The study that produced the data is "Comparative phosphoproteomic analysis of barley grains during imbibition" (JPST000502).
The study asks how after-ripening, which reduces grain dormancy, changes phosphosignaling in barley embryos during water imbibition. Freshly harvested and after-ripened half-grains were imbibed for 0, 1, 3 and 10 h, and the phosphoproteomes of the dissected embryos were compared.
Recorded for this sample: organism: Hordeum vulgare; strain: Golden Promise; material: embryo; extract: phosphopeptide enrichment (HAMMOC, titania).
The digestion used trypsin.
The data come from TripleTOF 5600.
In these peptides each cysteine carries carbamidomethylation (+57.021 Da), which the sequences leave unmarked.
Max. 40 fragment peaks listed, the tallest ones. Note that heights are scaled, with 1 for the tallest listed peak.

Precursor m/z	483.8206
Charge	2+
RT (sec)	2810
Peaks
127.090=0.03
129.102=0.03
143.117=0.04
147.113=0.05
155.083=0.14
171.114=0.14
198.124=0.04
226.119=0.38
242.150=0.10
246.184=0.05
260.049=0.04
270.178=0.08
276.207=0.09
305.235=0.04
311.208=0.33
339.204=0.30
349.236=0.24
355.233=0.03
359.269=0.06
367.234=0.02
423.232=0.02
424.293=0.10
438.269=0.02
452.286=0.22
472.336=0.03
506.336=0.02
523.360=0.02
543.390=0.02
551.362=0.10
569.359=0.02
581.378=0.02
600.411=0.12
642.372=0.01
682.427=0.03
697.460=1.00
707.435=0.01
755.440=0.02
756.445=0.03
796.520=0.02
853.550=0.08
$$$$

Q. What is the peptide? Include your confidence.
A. LGVPGAIIVK
Chance of being right: 99%

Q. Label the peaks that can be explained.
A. 697.460 y7; 226.119 internal PGA; 339.204 internal PGAI; 349.236 y7++; 452.286 internal PGAII; 155.083 internal PG; 171.114 b2; 600.411 y6; 242.150 internal GAI; 853.550 y9; 270.178 b3; 359.269 y3; 147.113 y1; 246.184 y2; 143.117 a2; 129.102 y1-H2O; 355.233 internal GAII; 367.234 b4; 796.520 y8; 543.390 y5

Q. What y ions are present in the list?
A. y1, y2, y3, y5, y6, y7, y8 and y9.

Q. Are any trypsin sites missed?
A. None.

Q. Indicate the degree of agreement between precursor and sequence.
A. Theoretical m/z = 483.8210, thus error = -0.7 ppm.